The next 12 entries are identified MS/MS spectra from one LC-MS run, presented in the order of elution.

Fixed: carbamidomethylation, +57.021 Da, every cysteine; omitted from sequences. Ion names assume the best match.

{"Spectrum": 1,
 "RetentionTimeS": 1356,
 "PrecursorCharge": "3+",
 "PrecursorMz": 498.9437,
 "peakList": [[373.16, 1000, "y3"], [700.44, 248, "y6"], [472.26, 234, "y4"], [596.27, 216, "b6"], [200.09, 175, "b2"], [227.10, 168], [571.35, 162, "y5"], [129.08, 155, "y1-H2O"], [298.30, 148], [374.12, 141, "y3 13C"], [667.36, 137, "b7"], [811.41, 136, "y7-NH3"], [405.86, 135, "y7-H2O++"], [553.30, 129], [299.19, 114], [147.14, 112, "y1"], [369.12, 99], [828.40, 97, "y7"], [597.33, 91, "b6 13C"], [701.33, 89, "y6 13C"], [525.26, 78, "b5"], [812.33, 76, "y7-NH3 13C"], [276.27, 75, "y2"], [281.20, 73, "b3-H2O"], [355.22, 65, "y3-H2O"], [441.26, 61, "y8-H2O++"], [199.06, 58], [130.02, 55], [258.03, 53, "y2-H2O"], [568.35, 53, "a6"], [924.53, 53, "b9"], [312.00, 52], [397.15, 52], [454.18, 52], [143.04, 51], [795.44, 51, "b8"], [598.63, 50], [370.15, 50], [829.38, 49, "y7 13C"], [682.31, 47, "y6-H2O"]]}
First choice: AKVPEAAQEVVPEK - 0.99

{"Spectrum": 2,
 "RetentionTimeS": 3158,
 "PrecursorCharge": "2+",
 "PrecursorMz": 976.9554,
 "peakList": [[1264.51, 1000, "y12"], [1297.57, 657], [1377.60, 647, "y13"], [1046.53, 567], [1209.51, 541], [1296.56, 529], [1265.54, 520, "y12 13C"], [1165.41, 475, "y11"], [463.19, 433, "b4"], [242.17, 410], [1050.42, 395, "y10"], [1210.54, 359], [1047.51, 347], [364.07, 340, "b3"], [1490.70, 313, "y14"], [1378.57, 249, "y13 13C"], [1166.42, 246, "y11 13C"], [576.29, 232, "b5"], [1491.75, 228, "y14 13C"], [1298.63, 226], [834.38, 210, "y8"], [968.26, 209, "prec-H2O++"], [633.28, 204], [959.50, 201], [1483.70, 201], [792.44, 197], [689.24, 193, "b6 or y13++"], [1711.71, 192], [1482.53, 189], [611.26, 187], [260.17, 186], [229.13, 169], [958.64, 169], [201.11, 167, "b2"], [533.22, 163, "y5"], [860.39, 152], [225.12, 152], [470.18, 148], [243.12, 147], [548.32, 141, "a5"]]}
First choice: AEYVLIVDSEGEDEAASR - 0.99

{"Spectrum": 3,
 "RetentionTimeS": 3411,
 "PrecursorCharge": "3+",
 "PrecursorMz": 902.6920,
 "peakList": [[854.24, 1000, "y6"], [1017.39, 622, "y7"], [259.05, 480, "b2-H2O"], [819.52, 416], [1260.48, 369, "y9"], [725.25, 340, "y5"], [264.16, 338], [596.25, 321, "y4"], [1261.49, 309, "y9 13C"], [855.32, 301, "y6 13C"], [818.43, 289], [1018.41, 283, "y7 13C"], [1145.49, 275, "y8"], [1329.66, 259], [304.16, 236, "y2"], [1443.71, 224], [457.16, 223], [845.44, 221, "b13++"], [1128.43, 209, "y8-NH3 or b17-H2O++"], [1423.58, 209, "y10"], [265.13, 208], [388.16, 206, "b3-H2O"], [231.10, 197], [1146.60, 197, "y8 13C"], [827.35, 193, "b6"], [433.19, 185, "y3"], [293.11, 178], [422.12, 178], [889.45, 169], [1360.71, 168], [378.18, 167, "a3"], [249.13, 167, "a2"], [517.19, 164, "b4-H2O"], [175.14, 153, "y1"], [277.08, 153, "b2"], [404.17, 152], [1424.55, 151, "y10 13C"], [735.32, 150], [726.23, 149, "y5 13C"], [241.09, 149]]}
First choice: EFEEYEPTEEYDQYEEYEER - 0.99

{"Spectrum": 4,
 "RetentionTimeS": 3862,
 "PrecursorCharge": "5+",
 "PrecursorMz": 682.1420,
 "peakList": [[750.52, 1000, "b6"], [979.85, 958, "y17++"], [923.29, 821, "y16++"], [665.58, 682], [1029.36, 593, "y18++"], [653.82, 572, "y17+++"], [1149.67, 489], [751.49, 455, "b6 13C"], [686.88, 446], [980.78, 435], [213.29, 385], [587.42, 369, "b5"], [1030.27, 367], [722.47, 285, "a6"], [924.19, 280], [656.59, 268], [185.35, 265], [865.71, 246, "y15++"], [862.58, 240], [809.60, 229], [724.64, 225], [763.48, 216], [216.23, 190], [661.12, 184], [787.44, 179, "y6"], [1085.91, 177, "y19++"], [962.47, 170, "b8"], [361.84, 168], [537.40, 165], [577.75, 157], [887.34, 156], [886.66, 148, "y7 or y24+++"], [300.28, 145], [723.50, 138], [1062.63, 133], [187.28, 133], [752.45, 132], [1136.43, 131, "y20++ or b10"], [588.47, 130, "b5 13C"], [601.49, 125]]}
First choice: IRTESYPDSSTLVIDIAERDDSGVYHINLK - 0.90

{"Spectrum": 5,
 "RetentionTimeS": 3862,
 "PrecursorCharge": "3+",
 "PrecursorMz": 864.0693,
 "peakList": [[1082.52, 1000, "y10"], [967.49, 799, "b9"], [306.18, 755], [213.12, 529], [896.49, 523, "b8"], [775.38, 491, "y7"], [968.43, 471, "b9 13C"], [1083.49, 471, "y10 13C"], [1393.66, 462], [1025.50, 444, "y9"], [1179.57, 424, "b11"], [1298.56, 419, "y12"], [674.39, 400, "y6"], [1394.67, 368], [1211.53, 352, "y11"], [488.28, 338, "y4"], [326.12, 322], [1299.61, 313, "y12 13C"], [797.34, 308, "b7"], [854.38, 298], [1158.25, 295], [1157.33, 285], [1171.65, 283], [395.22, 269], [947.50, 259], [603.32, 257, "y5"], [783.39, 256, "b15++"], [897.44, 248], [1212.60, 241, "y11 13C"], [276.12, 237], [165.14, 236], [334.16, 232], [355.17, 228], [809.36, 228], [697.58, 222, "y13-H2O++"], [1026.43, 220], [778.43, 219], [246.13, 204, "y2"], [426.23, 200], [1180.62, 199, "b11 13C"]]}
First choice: LPQEAEEVAPDLSEGYSTADELAR - 0.90

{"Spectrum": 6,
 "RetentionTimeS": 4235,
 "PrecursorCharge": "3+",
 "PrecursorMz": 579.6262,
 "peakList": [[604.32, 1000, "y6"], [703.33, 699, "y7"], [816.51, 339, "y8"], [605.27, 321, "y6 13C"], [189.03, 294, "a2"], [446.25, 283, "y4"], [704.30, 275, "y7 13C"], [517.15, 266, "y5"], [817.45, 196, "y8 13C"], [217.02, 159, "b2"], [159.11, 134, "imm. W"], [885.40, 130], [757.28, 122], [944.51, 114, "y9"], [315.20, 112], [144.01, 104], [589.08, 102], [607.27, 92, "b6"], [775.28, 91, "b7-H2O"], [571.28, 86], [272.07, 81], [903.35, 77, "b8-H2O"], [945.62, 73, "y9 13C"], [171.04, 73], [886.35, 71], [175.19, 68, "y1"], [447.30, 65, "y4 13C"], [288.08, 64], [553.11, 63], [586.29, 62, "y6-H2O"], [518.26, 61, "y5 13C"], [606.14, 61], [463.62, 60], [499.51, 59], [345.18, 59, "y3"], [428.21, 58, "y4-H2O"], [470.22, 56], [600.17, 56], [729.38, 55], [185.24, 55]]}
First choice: DTSTTTWQIVSATVAR - 0.90

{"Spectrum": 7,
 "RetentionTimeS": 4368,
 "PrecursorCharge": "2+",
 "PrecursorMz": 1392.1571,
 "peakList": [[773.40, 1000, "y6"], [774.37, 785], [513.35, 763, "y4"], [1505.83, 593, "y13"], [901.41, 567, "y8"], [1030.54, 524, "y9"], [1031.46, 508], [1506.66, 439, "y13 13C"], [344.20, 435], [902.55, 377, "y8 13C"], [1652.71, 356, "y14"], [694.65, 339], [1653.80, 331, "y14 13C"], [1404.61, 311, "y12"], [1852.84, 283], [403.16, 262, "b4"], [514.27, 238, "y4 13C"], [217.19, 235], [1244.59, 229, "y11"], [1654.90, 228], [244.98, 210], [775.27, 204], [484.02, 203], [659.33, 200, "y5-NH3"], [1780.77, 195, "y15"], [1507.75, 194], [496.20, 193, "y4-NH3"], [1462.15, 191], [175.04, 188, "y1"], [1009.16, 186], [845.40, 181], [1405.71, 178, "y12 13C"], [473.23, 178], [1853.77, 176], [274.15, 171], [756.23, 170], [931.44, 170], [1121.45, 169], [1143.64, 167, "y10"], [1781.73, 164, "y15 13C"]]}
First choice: ASPFVEGEDAQFTCTIEGAPYPQIR - 0.99

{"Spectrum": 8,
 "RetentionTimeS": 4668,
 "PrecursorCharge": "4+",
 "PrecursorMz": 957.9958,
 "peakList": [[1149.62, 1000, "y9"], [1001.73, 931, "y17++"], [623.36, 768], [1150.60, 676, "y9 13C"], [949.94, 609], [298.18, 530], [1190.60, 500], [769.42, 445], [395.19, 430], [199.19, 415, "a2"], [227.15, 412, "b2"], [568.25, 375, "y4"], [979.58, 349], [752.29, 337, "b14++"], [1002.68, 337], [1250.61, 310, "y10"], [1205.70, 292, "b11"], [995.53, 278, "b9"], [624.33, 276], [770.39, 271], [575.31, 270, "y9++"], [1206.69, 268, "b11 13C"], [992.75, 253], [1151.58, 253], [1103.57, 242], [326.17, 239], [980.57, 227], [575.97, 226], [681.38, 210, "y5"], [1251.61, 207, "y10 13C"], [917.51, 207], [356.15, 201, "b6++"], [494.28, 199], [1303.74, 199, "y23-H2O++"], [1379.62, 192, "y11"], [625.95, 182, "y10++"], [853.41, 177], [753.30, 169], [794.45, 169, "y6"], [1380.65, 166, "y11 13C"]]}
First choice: IIPEKEVSVPIPAEPEVPPAEVEETPEEIIYEEK - 0.90

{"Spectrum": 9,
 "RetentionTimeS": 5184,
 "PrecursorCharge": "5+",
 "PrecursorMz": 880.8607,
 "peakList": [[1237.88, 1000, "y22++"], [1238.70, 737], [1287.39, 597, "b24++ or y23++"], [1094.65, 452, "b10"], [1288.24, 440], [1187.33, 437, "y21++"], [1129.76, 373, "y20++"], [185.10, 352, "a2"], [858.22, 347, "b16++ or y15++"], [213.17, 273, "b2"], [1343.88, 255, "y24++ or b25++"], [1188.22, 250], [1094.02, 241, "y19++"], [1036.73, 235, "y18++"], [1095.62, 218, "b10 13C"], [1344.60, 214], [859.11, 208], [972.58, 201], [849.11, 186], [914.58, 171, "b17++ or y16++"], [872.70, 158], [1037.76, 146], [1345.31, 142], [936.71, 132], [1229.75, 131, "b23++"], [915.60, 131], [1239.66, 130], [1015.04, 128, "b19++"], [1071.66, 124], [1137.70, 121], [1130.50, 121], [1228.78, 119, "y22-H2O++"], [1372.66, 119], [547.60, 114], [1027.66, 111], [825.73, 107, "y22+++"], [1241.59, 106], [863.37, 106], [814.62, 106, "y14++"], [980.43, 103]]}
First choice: VILKEPGLEDLGTYSVIVTDADEDISASHTLTEEELEKLK - 0.90

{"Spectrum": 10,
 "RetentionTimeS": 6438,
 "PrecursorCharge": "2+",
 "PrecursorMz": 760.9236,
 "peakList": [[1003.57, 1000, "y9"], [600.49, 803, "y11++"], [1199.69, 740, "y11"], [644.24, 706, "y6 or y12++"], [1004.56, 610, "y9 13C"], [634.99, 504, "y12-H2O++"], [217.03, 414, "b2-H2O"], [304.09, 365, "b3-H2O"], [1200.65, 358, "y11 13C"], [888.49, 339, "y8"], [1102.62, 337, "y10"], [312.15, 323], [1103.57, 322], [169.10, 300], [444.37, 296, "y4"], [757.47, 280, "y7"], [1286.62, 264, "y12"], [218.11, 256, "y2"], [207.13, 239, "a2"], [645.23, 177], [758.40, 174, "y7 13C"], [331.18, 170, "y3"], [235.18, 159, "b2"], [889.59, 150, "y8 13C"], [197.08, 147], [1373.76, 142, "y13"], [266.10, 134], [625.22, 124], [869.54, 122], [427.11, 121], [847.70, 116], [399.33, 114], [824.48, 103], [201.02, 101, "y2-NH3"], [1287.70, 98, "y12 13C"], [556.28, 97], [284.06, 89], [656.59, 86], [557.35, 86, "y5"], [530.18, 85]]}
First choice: FSSPVDMLSILLAK - 0.99

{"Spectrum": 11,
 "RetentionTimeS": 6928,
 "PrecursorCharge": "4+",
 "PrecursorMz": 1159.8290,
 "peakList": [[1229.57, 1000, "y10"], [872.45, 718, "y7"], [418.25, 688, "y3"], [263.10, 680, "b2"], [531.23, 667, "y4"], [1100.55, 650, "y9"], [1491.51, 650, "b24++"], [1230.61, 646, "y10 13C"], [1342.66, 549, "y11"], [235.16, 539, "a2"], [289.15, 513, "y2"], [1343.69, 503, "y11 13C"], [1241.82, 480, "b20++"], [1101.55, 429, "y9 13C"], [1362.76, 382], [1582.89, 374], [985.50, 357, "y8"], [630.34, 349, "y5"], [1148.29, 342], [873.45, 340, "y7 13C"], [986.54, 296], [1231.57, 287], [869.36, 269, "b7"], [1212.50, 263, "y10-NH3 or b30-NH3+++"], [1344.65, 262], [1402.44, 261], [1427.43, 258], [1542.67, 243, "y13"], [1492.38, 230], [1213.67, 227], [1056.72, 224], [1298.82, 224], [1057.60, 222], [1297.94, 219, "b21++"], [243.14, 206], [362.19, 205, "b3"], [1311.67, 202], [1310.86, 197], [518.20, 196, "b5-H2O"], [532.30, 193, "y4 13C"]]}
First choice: VYVSSFWPQEYKPDTHQELFLQEEISLLEDLNQVIENR - 0.90

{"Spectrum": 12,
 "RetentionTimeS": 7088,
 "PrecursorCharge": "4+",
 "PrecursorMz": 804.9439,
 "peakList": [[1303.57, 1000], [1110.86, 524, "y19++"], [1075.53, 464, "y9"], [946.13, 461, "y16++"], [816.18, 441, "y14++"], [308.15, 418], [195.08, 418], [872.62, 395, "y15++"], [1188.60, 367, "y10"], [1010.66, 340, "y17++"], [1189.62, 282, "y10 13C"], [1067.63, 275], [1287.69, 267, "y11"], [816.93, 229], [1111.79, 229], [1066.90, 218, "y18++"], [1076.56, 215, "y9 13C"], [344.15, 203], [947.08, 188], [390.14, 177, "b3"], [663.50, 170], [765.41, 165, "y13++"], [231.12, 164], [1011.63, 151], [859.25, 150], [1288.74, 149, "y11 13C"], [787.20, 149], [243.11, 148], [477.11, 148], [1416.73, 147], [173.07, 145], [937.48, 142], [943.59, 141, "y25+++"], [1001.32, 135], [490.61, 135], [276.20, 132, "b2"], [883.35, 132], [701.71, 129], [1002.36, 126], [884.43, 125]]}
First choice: FKNPPVNSLSLEFLTELVISLEKLENDK - 0.90

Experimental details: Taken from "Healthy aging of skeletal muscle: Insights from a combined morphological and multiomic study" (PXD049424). This one is from Homo sapiens. Cryosections lysed in SDS buffer with sonication, reduced (TCEP), alkylated (IAA), S-Trap trypsin digestion; nano-LC C18 120 min gradient, DIA acquisition on Orbitrap with iRT standards; MaxQuant library-based LFQ. Conditions of this sample: material: skeletal muscle biopsy; clinical group: healthy (no neuromuscular disorder); extract: whole tissue protein lysate, tryptic digest. Enzyme used for proteolysis: trypsin. How were the spectra acquired? On Orbitrap Fusion Lumos, using HCD. MS2 resolution: low (0.5 m/z tolerance).